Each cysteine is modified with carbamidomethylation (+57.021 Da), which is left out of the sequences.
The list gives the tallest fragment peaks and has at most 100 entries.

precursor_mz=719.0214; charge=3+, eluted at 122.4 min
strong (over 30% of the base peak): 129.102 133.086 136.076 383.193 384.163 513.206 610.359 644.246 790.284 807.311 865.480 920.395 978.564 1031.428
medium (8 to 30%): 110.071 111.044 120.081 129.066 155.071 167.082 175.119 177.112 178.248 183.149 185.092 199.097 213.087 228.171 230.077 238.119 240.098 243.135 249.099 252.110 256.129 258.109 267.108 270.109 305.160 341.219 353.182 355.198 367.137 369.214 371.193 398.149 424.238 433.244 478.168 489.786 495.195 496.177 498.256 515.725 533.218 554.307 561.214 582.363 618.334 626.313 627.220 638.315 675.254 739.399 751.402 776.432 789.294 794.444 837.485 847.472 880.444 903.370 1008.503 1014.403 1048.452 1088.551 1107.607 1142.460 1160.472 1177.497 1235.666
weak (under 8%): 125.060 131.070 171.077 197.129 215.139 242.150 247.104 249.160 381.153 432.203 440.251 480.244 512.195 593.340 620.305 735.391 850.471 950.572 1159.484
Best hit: KVPDGLPSALEQLYMEHNN
Certainty: 99%
Modified residues: none
Monoisotopic mass: 2154.0416 Da
Error: +0.4 ppm
Matched intensity: 75%
Bond coverage: 13 of 18
Protein match: Fibromodulin (FMOD, Q06828)
Observed mass: 2154.042 Da
Cleavage: one end was not made by the enzyme
Residues the ladder does not order: K1-V2, P3-D4, G5-L6, P7-S8
What each peak is:
ion	m/z
y2 +NN	247.104
y3 +H	384.163
y4 +E	513.206
y5 +M	644.246
y6 +Y	807.311
y7 +L	920.395
y8 +Q	1048.452
y9 +E	1177.497
b2 +KV	228.171
b4 +PD	440.251
b6 +GL	610.359
b8 +PS	794.444
b9 +A	865.480
b9 2+	433.244
b10 +L	978.564
b10 2+	489.786
b11 +E	1107.607
b11 2+	554.307
b12 +Q	1235.666
b12 2+	618.334
y2-NH3	230.077
y3-NH3	367.137
y4-H2O	495.195
y4-NH3	496.177
y5-NH3	627.220
y6-H2O	789.294
y6-NH3	790.284
y7-NH3	903.370
y8-NH3	1031.428
y8-H2O 2+	515.725
y9-H2O	1159.484
y9-NH3	1160.472
b5-NH3	480.244
b8-H2O	776.432
b9-H2O	847.472
b9-H2O 2+	424.238
a6	582.363
a9	837.485
a10	950.572
PS-H2O internal	167.082
PS internal	185.092
VP internal	197.129
PD internal	213.087
LE-CO internal	215.139
PSA-H2O internal	238.119
EQ-H2O internal	240.098
QL internal	242.150
LE internal	243.135
EH-H2O internal	249.099
HN internal	252.110
PSA internal	256.129
EQ internal	258.109
EH internal	267.108
PDG internal	270.109
LEQ-H2O internal	353.182
GLPS internal	355.198
LPSA internal	369.214
LEQ internal	371.193
EHN internal	381.153
PDGL internal	383.193
MEH internal	398.149
PSALE internal	498.256
MEHN internal	512.195
YMEH internal	561.214
PSALEQ internal	626.313
Imm-H	110.071
Imm-Y	136.076

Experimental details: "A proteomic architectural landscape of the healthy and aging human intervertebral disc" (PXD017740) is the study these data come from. Organism of origin: Homo sapiens. The sample: material: intervertebral disc; extract: 4M guanidine hydrochloride extract, tryptic peptides; fraction: high pH reversed-phase fraction 2. Enzyme used for proteolysis: trypsin. MS instrument: Orbitrap Fusion Lumos | fragmentation: HCD.